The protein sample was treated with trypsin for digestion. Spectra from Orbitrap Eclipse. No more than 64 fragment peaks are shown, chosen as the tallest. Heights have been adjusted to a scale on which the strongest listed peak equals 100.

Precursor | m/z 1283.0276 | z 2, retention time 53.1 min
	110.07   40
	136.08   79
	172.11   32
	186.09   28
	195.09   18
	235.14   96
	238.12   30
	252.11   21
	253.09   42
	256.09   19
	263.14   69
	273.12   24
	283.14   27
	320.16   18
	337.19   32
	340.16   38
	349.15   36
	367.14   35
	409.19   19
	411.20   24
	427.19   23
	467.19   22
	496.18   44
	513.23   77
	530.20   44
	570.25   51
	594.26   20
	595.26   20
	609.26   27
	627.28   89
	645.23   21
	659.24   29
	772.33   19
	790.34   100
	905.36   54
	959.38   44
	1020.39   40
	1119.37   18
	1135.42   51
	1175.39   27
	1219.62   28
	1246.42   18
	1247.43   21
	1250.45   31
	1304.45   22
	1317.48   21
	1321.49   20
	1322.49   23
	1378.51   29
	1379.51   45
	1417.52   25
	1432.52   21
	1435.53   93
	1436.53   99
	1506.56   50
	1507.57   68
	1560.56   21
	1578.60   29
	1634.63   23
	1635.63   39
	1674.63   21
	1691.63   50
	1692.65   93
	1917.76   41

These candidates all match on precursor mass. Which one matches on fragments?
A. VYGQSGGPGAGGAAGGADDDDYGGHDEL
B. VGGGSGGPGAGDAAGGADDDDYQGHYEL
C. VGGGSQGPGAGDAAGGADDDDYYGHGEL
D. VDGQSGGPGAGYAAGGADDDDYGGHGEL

A
In terms of matched b and y ions, the counts are 16 for A, 0 for B, 0 for C and 0 for D.

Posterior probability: 99%
Fragment assignments:
110.07,imm. H
136.08,imm. Y
186.09,int. GQ
195.09,int. GH
235.14,a2
252.11,int. GGH
253.09,int. HD
263.14,b2
273.12,int. GQS
283.14,int. GPGA
320.16,b3
340.16,int. PGAGG
349.15,int. YGQ
367.14,int. GGHD
411.20,int. PGAGGA
513.23,y4
570.25,y5
609.26,y6-H2O
627.28,y6
772.33,y7-H2O
790.34,y7
905.36,y8
1020.39,y9
1135.42,y10
1250.45,y11
1321.49,y12
1322.49,y12 M+1
1378.51,y13
1379.51,y13 M+1
1417.52,y14-H2O
1435.53,y14
1436.53,y14 M+1
1506.56,y15
1507.57,y15 M+1
1634.63,y17
1635.63,y17 M+1
1691.63,y18
1692.65,y18 M+1